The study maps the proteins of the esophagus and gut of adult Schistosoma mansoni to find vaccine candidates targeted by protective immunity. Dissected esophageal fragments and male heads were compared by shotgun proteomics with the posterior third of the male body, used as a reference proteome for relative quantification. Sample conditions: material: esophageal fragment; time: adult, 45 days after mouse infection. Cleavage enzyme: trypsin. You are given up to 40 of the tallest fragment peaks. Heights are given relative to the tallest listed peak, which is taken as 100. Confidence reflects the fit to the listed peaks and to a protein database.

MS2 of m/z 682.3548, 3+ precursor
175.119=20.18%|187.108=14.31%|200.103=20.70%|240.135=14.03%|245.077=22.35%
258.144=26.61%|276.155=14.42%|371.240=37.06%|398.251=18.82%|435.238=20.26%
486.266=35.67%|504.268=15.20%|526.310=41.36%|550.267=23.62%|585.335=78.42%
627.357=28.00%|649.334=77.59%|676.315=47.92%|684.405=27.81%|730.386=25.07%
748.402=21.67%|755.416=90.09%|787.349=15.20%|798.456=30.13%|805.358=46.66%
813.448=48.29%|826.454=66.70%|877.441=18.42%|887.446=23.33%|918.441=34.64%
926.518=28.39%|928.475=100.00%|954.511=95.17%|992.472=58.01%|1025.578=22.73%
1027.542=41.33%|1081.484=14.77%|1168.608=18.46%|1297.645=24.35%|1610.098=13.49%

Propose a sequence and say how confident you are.
RLQQTQAQVDEVVDIM[Oxidation]R (confidence 0.99)

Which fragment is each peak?
928.475: y8-64
954.511: b8
755.416: b6
585.335: y5-64
649.334: y5
826.454: b7
992.472: y8
813.448: y7-64
526.310: b4
1027.542: y9-64
371.240: y3-64
486.266: y4-64
798.456: a7
926.518: a8
627.357: b5
684.405: y6-64
730.386: y6-18
1297.645: b11
550.267: y4
245.077: internal DE
748.402: y6
200.103: internal QA
435.238: y3
175.119: y1
398.251: b3
1168.608: b10
877.441: y7